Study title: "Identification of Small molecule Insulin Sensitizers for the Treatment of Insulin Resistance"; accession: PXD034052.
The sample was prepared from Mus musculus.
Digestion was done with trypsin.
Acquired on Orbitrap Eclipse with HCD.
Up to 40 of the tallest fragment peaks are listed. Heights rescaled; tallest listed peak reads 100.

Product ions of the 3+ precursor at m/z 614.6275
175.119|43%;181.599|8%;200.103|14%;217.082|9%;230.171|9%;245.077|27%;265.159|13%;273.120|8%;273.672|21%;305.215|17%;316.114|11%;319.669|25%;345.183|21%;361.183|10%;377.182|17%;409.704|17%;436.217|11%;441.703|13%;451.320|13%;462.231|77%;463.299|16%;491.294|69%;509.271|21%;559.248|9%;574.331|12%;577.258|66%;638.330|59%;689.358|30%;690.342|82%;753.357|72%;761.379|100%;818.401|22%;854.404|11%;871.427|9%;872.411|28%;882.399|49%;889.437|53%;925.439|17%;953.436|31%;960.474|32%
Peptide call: (tmtpro)-WM(ox)DEAQALDTADR 0.99
Precursor mass error: +1.1 ppm | Cleavages seen: 11 of 12 | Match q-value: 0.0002 | Source protein: N-alpha-acetyltransferase 15, NatA auxiliary subunit (Naa15, Q80UM3) | Residues: 430-442
Annotation:
| m/z | ion |
|---|---|
| 175.119 | y1 |
| 361.183 | y3 |
| 462.231 | y4 |
| 577.258 | y5 |
| 690.342 | y6 |
| 761.379 | y7 |
| 889.437 | y8 |
| 960.474 | y9 |
| 491.294 | b1 |
| 638.330 | b2 |
| 753.357 | b3 |
| 882.399 | b4 |
| 953.436 | b5 |
| 273.120 | y2-NH3 |
| 559.248 | y5-H2O |
| 871.427 | y8-H2O |
| 872.411 | y8-NH3 |
| 436.217 | y8-H2O++ |
| 574.331 | b2-CH4SO |
| 689.358 | b3-CH4SO |
| 818.401 | b4-CH4SO |
| 463.299 | a1 |
| 854.404 | a4 |
| 925.439 | a5 |
| 200.103 | int(AQ) |
| 217.082 | int(DT) |
| 245.077 | int(DE) |
| 316.114 | int(DEA) |
| 305.215 | whole tag |